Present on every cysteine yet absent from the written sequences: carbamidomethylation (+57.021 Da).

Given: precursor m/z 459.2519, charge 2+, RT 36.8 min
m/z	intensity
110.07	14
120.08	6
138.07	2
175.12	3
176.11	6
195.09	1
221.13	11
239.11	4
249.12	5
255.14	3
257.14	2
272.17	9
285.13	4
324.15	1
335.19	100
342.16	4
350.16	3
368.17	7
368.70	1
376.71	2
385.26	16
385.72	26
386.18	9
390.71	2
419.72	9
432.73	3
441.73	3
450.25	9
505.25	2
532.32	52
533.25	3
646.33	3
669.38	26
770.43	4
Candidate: FTHFLPR
Conf.: almost certain
Chemical formula: C45H64N12O9 | Intensity explained: 90%
Peak assignments: 110.07 (imm. H) | 120.08 (imm. F) | 175.12 (y1) | 221.13 (a2) | 239.11 (internal-TH) | 249.12 (b2) | 255.14 (y2-NH3) | 257.14 (internal-HF-CO) | 272.17 (y2) | 285.13 (internal-HF) | 335.19 (y5^2) | 368.17 (b3-H2O) | 376.71 (y6-H2O^2) | 385.26 (y3) | 385.72 (y6^2) | 386.18 (b3) | 450.25 (precursor-H2O^2) | 505.25 (a4) | 532.32 (y4) | 533.25 (b4) | 646.33 (b5) | 669.38 (y5) | 770.43 (y6)

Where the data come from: The sample originates from Homo sapiens. Proteins were digested with trypsin. Peptides were fragmented with HCD.